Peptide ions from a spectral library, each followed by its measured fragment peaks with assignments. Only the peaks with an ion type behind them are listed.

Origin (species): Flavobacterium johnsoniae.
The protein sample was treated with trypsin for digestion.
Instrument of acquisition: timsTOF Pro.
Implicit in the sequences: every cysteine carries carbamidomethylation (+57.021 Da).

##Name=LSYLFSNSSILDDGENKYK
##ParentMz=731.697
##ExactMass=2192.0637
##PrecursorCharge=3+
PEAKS
249.16; 6 = internal YL-28
277.15; 5 = internal YL
346.17; 25 = b3-18
364.19; 10 = b3
418.20; 7 = y7-18^2+
459.26; 5 = b4-18
477.27; 10 = b4
597.81; 9 = y10^2+
693.36; 5 = b6-18
725.70; 6 = precursor-18^3+
741.86; 6 = y13^2+
850.41; 16 = y15-17^2+
853.40; 36 = y7
906.94; 6 = y16-17^2+
915.45; 38 = y16^2+
950.41; 8 = y8-18
968.42; 10 = y8
1040.50; 25 = y18^2+
1081.52; 19 = y9
1569.73; 50 = y14
1716.82; 95 = y15
1992.95; 100 = y17
Certainty: 99%